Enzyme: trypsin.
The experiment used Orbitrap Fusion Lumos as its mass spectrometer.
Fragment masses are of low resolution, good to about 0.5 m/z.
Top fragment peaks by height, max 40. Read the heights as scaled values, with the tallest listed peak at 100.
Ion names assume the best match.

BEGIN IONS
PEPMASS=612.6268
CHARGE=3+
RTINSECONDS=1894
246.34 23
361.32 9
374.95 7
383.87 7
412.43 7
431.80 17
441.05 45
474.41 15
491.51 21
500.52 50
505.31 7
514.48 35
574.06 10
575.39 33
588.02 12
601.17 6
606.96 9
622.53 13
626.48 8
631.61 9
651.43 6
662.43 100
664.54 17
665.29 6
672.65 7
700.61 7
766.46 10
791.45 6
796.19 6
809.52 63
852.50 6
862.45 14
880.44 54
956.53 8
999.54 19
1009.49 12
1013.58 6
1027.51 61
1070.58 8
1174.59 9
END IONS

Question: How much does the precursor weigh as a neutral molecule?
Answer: From (m/z − 1.00728) × 3 we get 1834.859 Da.

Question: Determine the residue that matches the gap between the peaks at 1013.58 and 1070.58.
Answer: The difference is 57.00, which corresponds to glycine (G), residue mass 57.02.

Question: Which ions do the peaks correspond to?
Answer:
246.34	y2 +AR
361.32	y3 +D
474.41	y4 +L
575.39	y5 +T
662.43	y6 +S
809.52	y7 +F
956.53	y8 +F
1013.58	y9 +G
1070.58	y10 +G
651.43	b5
766.46	b6 +D
383.87	b6^2
412.43	b7^2 +G
880.44	b8 +G
441.05	b8^2
1027.51	b9 +F
514.48	b9^2
1174.59	b10 +F
588.02	b10^2
631.61	b11^2 +S
796.19	b14^2 +TLD
791.45	y7-H2O
862.45	b8-H2O
431.80	b8-H2O^2
1009.49	b9-H2O
505.31	b9-H2O^2
622.53	b11-H2O^2
852.50	a8
999.54	a9
606.96	parent-H2O^3

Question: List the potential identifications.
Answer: ELRHDDGGFFSTLDAR (almost certain, 99%)

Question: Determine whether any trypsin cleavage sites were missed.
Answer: 1, on the C-terminal side of R3.

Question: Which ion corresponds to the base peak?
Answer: The peak at m/z 662.43 belongs to y6, i.e. the last 6 residues (STLDAR), charge 1+.

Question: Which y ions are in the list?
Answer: y2, y3, y4, y5, y6, y7, y8, y9 and y10.

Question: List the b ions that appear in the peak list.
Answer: b5, b6, b7, b8, b9, b10, b11 and b14.